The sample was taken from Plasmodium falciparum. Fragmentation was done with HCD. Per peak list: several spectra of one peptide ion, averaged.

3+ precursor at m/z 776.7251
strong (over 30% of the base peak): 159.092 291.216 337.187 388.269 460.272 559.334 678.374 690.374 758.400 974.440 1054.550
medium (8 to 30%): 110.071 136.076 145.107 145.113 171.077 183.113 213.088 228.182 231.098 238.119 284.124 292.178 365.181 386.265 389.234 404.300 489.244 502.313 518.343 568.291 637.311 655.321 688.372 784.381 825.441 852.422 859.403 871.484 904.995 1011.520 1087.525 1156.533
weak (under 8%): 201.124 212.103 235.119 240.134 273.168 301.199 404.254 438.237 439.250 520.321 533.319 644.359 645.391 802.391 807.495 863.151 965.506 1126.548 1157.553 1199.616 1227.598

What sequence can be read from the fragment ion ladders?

The precursor has m/z 776.7251 and charge 3+, which gives a neutral mass of 2327.153 Da.

y-ion series, C-terminus onward, starting at 19.018 (water plus a proton):
y1 291.216: +272.198 = K(+144.10)
y2 404.300: +113.084 = L/I
y3 518.343: +114.043 = N
y(n) 678.374: +160.031 = a gap that may be C + G (this step gives no order)
y(n) 825.441: +147.067 = F
y(n) 1011.520: +186.079 = W
y(n) 1126.548: +115.028 = D
y(n) 1227.598: +101.050 = T
Last y ion to MH+: 1100.56 = an unresolved gap

The b series goes from the N-terminus, and its starting value is a proton (1.007):
b2 389.234: +388.227 = a gap that may be F + P, or L/I + M, after taking off the terminal +144.10 (this step gives no order)
b3 460.272: +71.038 = A
b5 644.359: +184.087 = a gap that may be P + S (this step gives no order)
b6 758.400: +114.041 = N
b7 871.484: +113.084 = L/I

Given the precursor mass, the b ion at 871.484 and the y ion at 1227.598 break bonds that are 230.09 apart: a gap that may be E + T (this step gives no order)

Sequence with mass gaps: (388.227 Da)A(184.087 Da)NL(230.09 Da)TDWF(160.031 Da)NLK[iTRAQ4plex]. Each L may be isoleucine.

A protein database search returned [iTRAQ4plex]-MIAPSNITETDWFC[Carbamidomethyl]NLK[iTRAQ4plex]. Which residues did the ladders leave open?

[iTRAQ4plex]-MI weighs 388.227, for the gap of 388.227.
PS weighs 184.085, for the gap of 184.087.
TE weighs 230.090, for the gap of 230.09.
C[Carbamidomethyl] weighs 160.031, for the gap of 160.031.
Total: 2327.153 Da calculated, 2327.153 Da from the precursor.

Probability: 0.99
Annotated peaks: tag ion = 145.107, Imm-W = 159.092, y(1)+ = 291.216, b(2)+ = 389.234, y(2)+ = 404.300, b(3)+ = 460.272, y(3)+ = 518.343, b(5)+ = 644.359, y(4)+ = 678.374, b(6)+ = 758.400, y(5)+ = 825.441, b(7)+ = 871.484, y(6)+ = 1011.520, y(7)+ = 1126.548, y(8)+ = 1227.598